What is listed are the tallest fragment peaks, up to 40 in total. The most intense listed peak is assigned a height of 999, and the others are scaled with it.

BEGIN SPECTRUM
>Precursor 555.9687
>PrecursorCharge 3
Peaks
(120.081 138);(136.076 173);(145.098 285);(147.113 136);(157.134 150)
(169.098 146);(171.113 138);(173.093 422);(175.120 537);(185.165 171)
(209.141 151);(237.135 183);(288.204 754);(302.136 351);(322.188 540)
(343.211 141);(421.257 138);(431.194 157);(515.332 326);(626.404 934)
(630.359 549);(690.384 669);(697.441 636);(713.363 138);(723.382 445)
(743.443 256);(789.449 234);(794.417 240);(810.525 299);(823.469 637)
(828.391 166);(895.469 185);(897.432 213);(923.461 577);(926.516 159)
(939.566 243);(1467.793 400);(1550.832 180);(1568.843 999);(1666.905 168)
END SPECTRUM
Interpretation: PTVRPGDAEIDQLVR, 0.99
Mods: none
Share of listed intensity explained: 36%
Bond coverage: 8 of 14
Protein match: Pyruvate dehydrogenase (Ubiquinone) (poxB, A0ABY3YVT6)
Position in protein: 183-197
Fragment ions: 175.120 is y1+ | 515.332 is y4+ | 630.359 is y5+ | 743.443 is y6+ | 1467.793 is y13+ | 1568.843 is y14+ | 723.382 is b7+ | 794.417 is b8+ | 923.461 is b9+ | 1550.832 is y14-H2O+ | 171.113 is a2+ | 895.469 is a9+

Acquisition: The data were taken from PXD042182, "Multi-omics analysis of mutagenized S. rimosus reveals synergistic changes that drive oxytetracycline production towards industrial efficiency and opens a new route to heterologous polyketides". Derived from Streptomyces rimosus subsp. rimosus. Sample details: material: cells. The proteins were cleaved with trypsin. Instrument = Q Exactive HF. Where isotope peaks gave a fragment's charge, it was converted to its singly charged m/z.